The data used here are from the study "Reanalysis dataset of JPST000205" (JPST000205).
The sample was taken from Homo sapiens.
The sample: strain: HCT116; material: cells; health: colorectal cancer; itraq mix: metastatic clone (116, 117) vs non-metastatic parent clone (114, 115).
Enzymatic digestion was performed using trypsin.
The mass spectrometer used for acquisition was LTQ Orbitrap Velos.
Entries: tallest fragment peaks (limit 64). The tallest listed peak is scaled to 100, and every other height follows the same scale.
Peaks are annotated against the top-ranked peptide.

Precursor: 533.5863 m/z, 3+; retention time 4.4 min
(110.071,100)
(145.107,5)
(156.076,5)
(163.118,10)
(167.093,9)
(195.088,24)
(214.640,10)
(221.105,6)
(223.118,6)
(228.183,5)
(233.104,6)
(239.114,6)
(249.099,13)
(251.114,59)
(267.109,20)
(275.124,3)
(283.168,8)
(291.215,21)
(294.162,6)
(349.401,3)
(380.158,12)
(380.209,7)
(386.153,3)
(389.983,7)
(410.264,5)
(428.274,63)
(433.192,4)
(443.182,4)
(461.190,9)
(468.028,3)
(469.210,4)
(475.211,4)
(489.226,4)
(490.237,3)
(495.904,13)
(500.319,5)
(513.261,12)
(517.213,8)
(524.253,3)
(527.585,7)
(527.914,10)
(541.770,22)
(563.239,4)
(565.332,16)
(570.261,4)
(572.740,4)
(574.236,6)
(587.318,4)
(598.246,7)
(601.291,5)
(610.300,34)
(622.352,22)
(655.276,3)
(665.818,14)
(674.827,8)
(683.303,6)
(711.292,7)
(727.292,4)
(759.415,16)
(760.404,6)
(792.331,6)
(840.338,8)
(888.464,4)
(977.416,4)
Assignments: {"291.22": "y1+ +K(itraq4)", "428.27": "y2+ +H", "214.64": "y2++", "565.33": "y3+ +H", "283.17": "y3++", "622.35": "y4+ +G", "759.42": "y5+ +H", "380.21": "y5++", "888.46": "y6+ +E", "513.26": "y7++ +H", "541.77": "y8++ +G", "610.30": "y9++ +H", "674.83": "y10++ +E", "495.90": "y11+++ +H", "251.11": "b2+ +(ac)-AH", "380.16": "b3+ +E", "517.21": "b4+ +H", "574.24": "b5+ +G", "711.29": "b6+ +H", "840.34": "b7+ +E", "410.26": "y2-H2O+", "601.29": "y9-H2O++", "665.82": "y10-H2O++", "233.10": "b2-H2O+", "223.12": "a2+", "683.30": "a6+", "527.59": "prec-H2O+++", "527.91": "prec-NH3+++", "167.09": "internal HG-CO", "195.09": "internal HG", "239.11": "internal HE-CO", "249.10": "internal HE-H2O", "267.11": "internal HE", "275.12": "internal HH", "461.19": "internal HEHG", "110.07": "imm(H)"}
Best candidate: (ac)-AHEHGHEHGHHK(itraq4) 0.99
Modified residues: acetylation on the N-terminus and an iTRAQ 4-plex tag on K12
Molecular formula: C65[13C]3H95N26[15N]O19
Theoretical neutral mass: 1597.7369 Da
Bond coverage: 11 of 11
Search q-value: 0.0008
Protein: NADH dehydrogenase [ubiquinone] 1 beta subcomplex subunit 3 (NDUFB3, O43676)
Location: 2-13
Measured neutral mass: 1597.737 Da